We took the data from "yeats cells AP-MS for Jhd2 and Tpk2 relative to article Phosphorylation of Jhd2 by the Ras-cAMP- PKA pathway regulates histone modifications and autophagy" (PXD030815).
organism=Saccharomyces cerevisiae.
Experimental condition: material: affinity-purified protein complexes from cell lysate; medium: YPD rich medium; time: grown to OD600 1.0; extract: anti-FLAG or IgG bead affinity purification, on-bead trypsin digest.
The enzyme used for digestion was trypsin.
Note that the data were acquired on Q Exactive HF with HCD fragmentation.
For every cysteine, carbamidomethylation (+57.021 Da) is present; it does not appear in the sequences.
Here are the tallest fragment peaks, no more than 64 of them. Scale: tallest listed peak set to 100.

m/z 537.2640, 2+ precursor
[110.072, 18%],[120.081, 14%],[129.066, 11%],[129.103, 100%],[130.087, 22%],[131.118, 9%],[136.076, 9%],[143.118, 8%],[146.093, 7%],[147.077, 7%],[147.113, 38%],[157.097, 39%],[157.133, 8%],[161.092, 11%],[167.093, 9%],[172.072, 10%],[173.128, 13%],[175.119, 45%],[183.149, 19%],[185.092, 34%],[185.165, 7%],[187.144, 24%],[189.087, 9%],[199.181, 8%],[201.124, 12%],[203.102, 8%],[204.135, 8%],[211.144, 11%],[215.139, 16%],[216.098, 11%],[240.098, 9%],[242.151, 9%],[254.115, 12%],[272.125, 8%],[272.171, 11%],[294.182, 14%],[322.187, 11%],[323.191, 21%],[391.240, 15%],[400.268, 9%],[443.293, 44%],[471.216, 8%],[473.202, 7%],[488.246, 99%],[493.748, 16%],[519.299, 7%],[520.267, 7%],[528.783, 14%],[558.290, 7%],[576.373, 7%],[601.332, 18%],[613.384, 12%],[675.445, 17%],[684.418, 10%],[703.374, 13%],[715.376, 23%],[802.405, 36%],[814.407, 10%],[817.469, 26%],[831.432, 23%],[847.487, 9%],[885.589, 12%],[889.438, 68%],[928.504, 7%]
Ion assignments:
  488.25 y4
  889.44 y8
  175.12 y1
  157.10 a2
  802.41 y7
  185.09 b2
  715.38 y6
  601.33 y5
  493.75 y9++
  254.12 b3-H2O
  272.13 b3
  471.22 y4-NH3
  473.20 b5
Possible peptides:
* SPSSNIPTDR [0.99]
Modified residues: none; Molecular formula: C43H72N14O18; Calculated mass: 1072.5149 Da; Share of listed intensity explained: 36%; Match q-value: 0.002; Protein match: Trehalose synthase complex regulatory subunit TSL1 (TSL1, P38427); Observed mass: 1072.513 Da; Stretches of unproven order: P7-D9